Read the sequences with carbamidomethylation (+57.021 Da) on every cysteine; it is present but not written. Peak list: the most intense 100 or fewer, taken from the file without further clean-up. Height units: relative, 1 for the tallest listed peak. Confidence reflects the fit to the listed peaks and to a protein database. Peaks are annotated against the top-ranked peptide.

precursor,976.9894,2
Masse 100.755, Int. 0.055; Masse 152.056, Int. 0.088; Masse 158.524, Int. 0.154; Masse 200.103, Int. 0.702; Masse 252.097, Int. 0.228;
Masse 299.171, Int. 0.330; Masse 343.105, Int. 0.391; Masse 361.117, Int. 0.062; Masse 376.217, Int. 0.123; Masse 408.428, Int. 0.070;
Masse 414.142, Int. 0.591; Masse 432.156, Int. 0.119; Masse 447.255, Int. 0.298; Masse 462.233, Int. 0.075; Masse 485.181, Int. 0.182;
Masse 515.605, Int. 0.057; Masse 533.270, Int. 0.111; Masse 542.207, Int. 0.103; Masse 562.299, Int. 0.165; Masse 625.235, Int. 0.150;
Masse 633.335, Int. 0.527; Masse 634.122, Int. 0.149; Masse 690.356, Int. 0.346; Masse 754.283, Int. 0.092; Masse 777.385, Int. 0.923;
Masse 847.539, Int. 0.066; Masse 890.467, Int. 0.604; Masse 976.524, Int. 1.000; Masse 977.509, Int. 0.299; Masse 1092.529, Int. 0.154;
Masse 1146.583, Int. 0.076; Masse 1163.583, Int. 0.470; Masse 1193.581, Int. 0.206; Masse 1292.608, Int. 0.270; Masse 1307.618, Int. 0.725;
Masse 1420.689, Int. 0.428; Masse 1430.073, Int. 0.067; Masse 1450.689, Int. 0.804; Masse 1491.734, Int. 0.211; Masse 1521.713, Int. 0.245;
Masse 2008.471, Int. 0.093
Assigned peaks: 200.103 b(2)+ | 299.171 b(3)+ | 376.217 y(3)+ | 447.255 int(VYAL) | 462.233 b(4)+ | 533.270 b(5)+ | 562.299 y(4)+ | 633.335 y(5)+ | 890.467 y(8)+ | 1092.529 y(10)+ | 1193.581 y(11)+ | 1307.618 y(12)+ | 1420.689 y(13)+ | 1491.734 y(14)+
Putative peptide: AQVYALNTSDGTVAWQTK (99%)
Modifications: none | Formula: C86H133N23O29 | Calculated monoisotopic mass: 1951.9640 Da | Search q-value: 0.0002 | From protein: Outer membrane protein assembly factor BamB (bamB, P77774) | Measured neutral mass: 1951.964 Da | Residues whose order the peaks leave open: A1-Q2, S9-D10, G11-V13, Q16-K18

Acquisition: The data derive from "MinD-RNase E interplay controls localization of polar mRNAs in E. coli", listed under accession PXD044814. The sample originates from Escherichia coli. Sample conditions: strain: chi1488 (minicell-producing); material: minicells (cell poles); extract: anti-GFP pull-down of MS2-GFP-bound RNA, on-bead tryptic digest. The digesting enzyme was trypsin. Instrument used: Q Exactive Plus. Charge deconvolution was applied to those fragments whose charge was readable.